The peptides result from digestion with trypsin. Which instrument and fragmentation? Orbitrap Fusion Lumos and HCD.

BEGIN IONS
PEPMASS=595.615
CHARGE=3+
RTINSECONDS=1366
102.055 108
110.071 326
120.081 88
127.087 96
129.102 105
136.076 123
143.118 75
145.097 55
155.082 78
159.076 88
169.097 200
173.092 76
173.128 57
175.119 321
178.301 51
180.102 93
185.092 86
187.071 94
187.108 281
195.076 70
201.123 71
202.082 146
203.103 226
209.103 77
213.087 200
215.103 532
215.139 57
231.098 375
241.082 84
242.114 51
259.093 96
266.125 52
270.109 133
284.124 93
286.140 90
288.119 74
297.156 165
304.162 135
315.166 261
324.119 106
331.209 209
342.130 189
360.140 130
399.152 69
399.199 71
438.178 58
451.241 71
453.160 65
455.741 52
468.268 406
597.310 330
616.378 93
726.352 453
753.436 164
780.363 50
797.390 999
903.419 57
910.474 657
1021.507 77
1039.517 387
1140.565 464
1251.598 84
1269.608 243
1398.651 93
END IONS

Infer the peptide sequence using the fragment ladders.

Precursor m/z = 595.615, charge = 3+, neutral mass = 1783.823 Da.

y series, C-terminal residue first, counted from water plus a proton (19.018):
y1 175.119: +156.101 = R
y? 331.209: +156.090 = maybe R, or G + V; order not shown
y? 468.268: +137.059 = H
y? 597.310: +129.042 = E
y? 726.352: +129.042 = E
y? 797.390: +71.038 = A
y? 910.474: +113.084 = L/I
y? 1039.517: +129.043 = E
y? 1140.565: +101.048 = T
y? 1269.608: +129.043 = E
y? 1398.651: +129.043 = E
Beyond the last y ion, up to the whole peptide (MH+): 386.18 = a gap, left open

The b-ion series, read from the N-terminus, with a start of 1.007 (one proton):
b2 215.103: +214.096 = maybe D + V; order not shown
b3 286.140: +71.037 = A

Given the precursor mass, the b ion at 286.140 and the y ion at 1398.651 break bonds that are 101.05 apart: T

Reading, N- to C-terminus: <214.096>ATEETELAEEH<156.090>R (unresolved stretches are given as masses). L stands for leucine or isoleucine, which have the same mass.

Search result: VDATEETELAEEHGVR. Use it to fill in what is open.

VD weighs 214.095, for the gap of 214.096.
GV weighs 156.090, for the gap of 156.090.
Its calculated mass is 1783.822 Da, and the precursor gives 1783.823.

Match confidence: near certain, 99%
Peak labels:
ion	m/z
y1	175.119
y3	331.209
y4	468.268
y5	597.310
y6	726.352
y7	797.390
y7^2+	399.199
y8	910.474
y8^2+	455.741
y9	1039.517
y10	1140.565
y11	1269.608
y12	1398.651
b2	215.103
b3	286.140
y4-NH3	451.241
y7-NH3	780.363
y9-H2O	1021.507
y11-H2O	1251.598
a2	187.108
internal AT-CO	145.097
internal AT-H2O	155.082
internal DA-CO	159.076
internal AT	173.092
internal DA	187.071
internal TE-CO	203.103
internal TE-H2O	213.087
internal TE	231.098
internal EE-H2O	241.082
internal EE	259.093
internal DAT-H2O	270.109
internal DAT	288.119
internal TEE-H2O	342.130
internal TEE	360.140
E immonium	102.055
H immonium	110.071